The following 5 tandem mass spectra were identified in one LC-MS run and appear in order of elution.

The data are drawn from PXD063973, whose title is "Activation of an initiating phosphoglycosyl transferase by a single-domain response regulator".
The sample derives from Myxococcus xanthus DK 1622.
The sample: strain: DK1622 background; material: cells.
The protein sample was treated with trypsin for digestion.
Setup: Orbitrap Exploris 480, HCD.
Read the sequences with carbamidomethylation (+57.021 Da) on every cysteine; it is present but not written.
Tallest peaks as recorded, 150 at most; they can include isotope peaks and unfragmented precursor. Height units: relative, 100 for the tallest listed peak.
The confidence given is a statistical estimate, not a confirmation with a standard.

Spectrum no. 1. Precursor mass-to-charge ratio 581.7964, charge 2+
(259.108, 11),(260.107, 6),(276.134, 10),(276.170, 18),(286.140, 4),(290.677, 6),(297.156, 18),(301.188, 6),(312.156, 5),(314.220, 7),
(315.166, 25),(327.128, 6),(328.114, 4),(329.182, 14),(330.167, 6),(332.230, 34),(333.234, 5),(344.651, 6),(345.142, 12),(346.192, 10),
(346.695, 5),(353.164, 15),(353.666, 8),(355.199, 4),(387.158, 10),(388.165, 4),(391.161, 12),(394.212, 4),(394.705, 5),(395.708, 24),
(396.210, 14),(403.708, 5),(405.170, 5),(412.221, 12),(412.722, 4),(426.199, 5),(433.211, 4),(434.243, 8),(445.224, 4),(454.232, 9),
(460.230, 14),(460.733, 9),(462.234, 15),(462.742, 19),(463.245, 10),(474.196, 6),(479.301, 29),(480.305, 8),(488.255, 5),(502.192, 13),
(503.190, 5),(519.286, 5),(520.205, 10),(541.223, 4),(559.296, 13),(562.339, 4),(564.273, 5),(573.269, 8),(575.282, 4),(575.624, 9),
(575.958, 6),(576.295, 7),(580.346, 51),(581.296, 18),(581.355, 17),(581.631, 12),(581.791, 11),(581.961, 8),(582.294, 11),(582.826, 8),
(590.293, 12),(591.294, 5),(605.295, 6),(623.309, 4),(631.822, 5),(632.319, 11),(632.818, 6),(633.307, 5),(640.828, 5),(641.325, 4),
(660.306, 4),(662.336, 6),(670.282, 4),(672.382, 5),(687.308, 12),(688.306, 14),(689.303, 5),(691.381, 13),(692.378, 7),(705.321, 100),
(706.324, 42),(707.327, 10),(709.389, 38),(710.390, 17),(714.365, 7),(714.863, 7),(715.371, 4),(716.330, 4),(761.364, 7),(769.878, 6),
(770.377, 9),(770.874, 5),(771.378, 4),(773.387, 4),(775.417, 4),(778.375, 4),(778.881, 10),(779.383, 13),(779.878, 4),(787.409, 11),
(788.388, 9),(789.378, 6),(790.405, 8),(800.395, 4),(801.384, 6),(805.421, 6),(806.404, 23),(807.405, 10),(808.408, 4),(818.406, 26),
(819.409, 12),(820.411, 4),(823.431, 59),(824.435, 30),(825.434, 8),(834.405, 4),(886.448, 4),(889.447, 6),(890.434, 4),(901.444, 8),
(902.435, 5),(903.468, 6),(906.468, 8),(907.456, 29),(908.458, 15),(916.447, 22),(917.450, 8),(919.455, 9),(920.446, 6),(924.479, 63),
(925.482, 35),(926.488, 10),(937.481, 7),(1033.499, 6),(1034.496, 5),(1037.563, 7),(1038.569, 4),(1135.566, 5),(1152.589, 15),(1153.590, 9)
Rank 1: FVEDIANQAR
Posterior probability: 0.90
Alternatives: none in contention
Theoretical neutral mass: 1161.5778 Da | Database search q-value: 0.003 | Protein match: Deoxyribose-phosphate aldolase (deoC, A0A7Y4IIG1) | Protein positions: 10-19
Fragment annotation: y4 at 488.26, y5 at 559.30, y6 at 672.38, y7 at 787.41, y7++ at 394.21, y8 at 916.45, b7 at 789.38, y7-NH3 at 770.38, y7-NH3 M+1 at 771.38, y8 M+1 at 917.45

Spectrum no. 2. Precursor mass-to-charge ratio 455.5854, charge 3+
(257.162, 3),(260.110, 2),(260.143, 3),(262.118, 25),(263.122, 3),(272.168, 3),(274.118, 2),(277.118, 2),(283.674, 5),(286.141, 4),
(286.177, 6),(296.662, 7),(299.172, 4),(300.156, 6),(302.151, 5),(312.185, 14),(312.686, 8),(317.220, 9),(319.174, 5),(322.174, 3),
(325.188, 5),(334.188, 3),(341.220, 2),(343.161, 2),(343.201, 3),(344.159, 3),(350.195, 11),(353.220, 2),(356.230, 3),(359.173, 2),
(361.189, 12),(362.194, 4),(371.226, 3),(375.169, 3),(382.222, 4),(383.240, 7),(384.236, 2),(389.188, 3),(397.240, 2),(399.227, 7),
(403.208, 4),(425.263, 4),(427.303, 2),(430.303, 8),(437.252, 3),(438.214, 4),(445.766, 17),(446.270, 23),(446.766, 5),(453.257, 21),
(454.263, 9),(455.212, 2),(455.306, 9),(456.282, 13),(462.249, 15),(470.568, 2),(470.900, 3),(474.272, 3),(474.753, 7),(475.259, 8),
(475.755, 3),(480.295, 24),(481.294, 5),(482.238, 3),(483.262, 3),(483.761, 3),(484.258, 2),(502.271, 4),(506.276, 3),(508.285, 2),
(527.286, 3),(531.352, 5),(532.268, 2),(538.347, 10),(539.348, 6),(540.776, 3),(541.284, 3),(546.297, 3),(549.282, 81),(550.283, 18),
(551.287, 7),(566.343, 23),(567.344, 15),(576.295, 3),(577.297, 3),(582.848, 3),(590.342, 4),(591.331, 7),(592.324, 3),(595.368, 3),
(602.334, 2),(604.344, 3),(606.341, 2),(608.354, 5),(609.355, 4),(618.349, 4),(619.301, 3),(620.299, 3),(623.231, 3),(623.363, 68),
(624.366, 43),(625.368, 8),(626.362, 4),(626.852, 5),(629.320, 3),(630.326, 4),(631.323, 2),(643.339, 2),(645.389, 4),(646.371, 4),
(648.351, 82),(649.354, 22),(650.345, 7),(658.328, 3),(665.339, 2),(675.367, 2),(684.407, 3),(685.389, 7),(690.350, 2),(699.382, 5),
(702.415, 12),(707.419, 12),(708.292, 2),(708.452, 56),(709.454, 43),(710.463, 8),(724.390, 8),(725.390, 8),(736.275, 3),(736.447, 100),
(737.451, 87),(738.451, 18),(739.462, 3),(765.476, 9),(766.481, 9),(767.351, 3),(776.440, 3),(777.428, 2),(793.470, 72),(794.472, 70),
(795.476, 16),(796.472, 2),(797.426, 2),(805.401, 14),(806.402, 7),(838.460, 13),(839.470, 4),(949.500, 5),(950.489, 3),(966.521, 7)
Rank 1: LDAVQMVQPHVK
Posterior probability: 0.90
Alternatives: none in contention
Theoretical neutral mass: 1363.7282 Da | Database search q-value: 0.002 | Protein match: General secretion pathway protein E, N-terminal domain protein (MXAN_4667, Q1D3E0) | Protein positions: 65-76
Fragment annotation: y3 at 383.24, y4 at 480.30, y5 at 608.35, y6 at 707.42, y7 at 838.46, y8 at 966.52, b3 at 300.16, b4 at 399.23, b5 at 527.29, b6 at 658.33, y5-NH3 at 591.33, y8-NH3 at 949.50, y8-NH3++ at 475.26, a6 at 630.33, y4 M+1 at 481.29, y5 M+1 at 609.36, y7 M+1 at 839.47

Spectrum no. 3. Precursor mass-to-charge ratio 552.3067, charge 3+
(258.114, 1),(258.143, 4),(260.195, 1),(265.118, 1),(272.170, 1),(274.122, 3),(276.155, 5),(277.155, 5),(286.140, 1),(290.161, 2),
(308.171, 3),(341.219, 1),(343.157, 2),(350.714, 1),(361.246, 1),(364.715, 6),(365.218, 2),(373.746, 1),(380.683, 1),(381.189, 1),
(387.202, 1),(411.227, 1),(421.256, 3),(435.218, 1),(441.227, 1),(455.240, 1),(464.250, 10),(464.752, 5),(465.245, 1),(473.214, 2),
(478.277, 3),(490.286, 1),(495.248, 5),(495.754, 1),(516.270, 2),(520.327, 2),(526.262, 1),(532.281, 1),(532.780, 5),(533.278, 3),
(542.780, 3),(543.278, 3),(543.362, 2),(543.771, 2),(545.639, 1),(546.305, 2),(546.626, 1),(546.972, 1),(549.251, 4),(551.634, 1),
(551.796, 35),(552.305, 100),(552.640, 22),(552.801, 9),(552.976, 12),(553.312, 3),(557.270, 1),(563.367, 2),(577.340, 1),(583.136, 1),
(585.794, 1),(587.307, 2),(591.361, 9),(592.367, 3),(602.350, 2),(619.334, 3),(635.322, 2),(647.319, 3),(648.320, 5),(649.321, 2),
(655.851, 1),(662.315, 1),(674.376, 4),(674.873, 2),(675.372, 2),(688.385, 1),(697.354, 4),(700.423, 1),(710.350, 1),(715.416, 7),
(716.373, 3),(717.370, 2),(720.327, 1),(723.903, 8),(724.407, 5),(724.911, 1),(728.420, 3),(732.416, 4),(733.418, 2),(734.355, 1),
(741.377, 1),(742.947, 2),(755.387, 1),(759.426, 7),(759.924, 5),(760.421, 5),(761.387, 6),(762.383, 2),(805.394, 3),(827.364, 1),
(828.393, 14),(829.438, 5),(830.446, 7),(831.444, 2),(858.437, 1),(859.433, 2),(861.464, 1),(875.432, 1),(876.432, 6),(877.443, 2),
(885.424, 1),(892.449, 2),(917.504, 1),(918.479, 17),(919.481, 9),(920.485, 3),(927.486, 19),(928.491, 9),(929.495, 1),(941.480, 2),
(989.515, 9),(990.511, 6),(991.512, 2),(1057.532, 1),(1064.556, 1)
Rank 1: HAVLGIHPDGDGVVIR
Posterior probability: 0.99
Alternatives: none in contention
Theoretical neutral mass: 1653.8951 Da | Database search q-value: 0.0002 | Protein match: 1,4-alpha-glucan branching enzyme GlgB (glgB, Q1D654) | Protein positions: 26-41
Fragment annotation: y5 at 543.36, y7 at 715.42, y8 at 830.45, y9 at 927.49, y9++ at 464.25, y10 at 1064.56, y10++ at 532.78, y13++ at 674.38, y14++ at 723.90, y15++ at 759.43, b3 at 308.17, b4 at 421.26, b5 at 478.28, b6 at 591.36, b7 at 728.42, b7++ at 364.72, y9-H2O++ at 455.24, b3-H2O at 290.16, a6 at 563.37, a7 at 700.42, precursor-H2O+++ at 546.31, precursor-NH3+++ at 546.63, precursor+++ at 552.31, int. AVLG at 341.22, b7++ M+1 at 365.22, y9++ M+1 at 464.75, y10++ M+1 at 533.28, precursor+++ M+1 at 552.64, precursor+++ M+2 at 552.98, precursor+++ M+3 at 553.31, b6 M+1 at 592.37, y13++ M+1 at 674.87, y13++ M+2 at 675.37, y14++ M+1 at 724.41, y14++ M+2 at 724.91, y15++ M+1 at 759.92, y15++ M+2 at 760.42, y8 M+1 at 831.44, y9 M+1 at 928.49, y9 M+2 at 929.50

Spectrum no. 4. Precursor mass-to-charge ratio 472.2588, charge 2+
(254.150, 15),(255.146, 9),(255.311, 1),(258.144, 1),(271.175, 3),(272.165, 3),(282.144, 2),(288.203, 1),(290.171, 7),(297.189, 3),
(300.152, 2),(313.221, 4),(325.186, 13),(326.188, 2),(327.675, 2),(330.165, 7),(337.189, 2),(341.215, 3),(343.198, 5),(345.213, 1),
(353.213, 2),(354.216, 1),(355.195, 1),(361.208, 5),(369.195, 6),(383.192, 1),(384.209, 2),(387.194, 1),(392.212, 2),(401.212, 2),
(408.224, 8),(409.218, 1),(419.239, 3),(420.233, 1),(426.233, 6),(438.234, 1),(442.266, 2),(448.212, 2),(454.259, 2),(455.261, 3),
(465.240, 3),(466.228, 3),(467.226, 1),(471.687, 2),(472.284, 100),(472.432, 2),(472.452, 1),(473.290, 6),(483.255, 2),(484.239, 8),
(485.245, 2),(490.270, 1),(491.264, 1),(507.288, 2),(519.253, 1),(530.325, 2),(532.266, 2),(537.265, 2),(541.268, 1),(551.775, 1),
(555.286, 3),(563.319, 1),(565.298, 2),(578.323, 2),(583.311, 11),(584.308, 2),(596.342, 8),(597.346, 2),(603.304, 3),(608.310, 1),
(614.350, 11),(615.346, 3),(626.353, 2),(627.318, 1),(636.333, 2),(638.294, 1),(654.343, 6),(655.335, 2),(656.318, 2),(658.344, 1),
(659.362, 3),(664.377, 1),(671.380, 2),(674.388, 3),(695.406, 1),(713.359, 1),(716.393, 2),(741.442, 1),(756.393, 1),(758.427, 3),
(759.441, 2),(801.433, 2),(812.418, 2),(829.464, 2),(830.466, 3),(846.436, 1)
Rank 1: TEVPGVATGL
Posterior probability: 0.98
Alternatives: none in contention
Theoretical neutral mass: 942.5022 Da | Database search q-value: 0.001
Fragment annotation: y3 at 290.17, y4 at 361.21, y7 at 614.35, b3 at 330.17, b5 at 484.24, b6 at 583.31, b7 at 654.34, b9 at 812.42, y3-H2O at 272.17, y4-H2O at 343.20, y5-H2O at 442.27, y7-H2O at 596.34, y8-H2O at 695.41, b5-H2O at 466.23, b6-H2O at 565.30, b7-H2O at 636.33, a7 at 626.35, int. VPG at 254.15, int. PGVA at 325.19, int. EVPG at 383.19, int. PGVAT at 426.23, int. PGVATG at 483.26, int. PGVA M+1 at 326.19, b5 M+1 at 485.25, b6 M+1 at 584.31, y7-H2O M+1 at 597.35

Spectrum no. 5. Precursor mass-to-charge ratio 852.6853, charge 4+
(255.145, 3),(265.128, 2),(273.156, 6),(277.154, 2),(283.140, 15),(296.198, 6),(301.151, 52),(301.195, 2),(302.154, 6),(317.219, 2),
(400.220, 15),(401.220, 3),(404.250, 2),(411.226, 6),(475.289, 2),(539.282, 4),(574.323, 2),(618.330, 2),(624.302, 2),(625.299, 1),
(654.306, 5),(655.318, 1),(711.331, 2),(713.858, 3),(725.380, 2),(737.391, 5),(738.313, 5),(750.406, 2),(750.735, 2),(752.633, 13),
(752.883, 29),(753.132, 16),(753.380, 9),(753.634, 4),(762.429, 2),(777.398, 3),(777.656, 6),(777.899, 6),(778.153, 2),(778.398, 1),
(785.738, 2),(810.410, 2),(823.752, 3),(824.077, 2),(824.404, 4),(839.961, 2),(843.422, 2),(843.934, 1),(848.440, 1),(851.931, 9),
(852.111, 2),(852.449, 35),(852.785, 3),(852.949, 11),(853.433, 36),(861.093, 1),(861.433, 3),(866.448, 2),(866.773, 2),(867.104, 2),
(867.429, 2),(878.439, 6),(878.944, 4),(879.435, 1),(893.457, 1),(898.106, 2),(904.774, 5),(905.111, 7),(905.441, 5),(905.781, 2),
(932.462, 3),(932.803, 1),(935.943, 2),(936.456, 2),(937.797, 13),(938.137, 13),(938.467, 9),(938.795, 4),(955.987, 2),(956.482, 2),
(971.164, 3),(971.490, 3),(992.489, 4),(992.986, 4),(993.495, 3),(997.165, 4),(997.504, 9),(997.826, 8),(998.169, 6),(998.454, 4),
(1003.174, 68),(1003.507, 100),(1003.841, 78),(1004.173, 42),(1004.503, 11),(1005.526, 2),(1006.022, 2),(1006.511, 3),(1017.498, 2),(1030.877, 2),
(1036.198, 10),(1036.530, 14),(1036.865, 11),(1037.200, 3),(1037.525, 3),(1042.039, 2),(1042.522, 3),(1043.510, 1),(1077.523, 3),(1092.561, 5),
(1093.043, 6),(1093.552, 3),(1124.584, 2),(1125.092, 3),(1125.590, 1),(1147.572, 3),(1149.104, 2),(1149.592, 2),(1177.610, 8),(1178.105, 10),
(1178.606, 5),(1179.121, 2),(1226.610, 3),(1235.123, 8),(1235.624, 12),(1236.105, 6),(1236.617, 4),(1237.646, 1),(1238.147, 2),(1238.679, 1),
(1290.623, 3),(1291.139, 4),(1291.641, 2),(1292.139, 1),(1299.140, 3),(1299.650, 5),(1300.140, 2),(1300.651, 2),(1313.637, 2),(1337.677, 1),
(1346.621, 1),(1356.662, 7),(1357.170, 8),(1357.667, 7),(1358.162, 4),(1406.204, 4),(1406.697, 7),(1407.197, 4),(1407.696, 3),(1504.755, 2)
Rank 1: NSVVPVVDQN(+0.98)GLTVLDHDELMRPDSTVASLGK selected as M+1
Posterior probability: 0.90
Alternatives: none in contention
Theoretical neutral mass: 3405.7086 Da | Protein match: Acetyl-CoA acetyltransferase family protein (MXAN_6988, Q1CWX1) | Protein positions: 189-220
Fragment annotation: y3 at 317.22, y4 at 404.25, y5 at 475.29, y8 at 762.43, y16++ at 878.44, y17++ at 935.94, y17+++ at 624.30, y18++ at 992.49, y19++ at 1042.04, y20++ at 1092.56, y21++ at 1149.10, y22++ at 1177.61, y23++ at 1235.12, y23+++ at 823.75, y24++ at 1299.14, y24+++ at 866.45, y25++ at 1356.66, y25+++ at 904.77, y26++ at 1406.20, y26+++ at 937.80, y28+++ at 1003.17, y29+++ at 1036.20, y29++++ at 777.40, b3 at 301.15, b4 at 400.22, y23-NH3++ at 1226.61, y24-NH3++ at 1290.62, b3-H2O at 283.14, a3 at 273.16, int. VVP at 296.20, int. PVVD at 411.23, int. PVVDQ at 539.28, int. PVVDQN(+0.98) at 654.31, b3 M+1 at 302.15, b4 M+1 at 401.22, y16++ M+1 at 878.94, y25+++ M+1 at 905.11, y25+++ M+2 at 905.44, y25+++ M+3 at 905.78, y26+++ M+1 at 938.14, y26+++ M+2 at 938.47, y26+++ M+3 at 938.80, y18++ M+1 at 992.99, y18++ M+2 at 993.50, y28+++ M+1 at 1003.51, y28+++ M+2 at 1003.84, y28+++ M+3 at 1004.17, y29+++ M+1 at 1036.53, y29+++ M+2 at 1036.87, y29+++ M+3 at 1037.20, y22++ M+1 at 1178.11, y22++ M+2 at 1178.61, y23++ M+1 at 1235.62, y24++ M+1 at 1299.65, y24++ M+2 at 1300.14, y24++ M+3 at 1300.65, y25++ M+1 at 1357.17, y25++ M+2 at 1357.67, y25++ M+3 at 1358.16, y26++ M+1 at 1406.70, y26++ M+2 at 1407.20, y26++ M+3 at 1407.70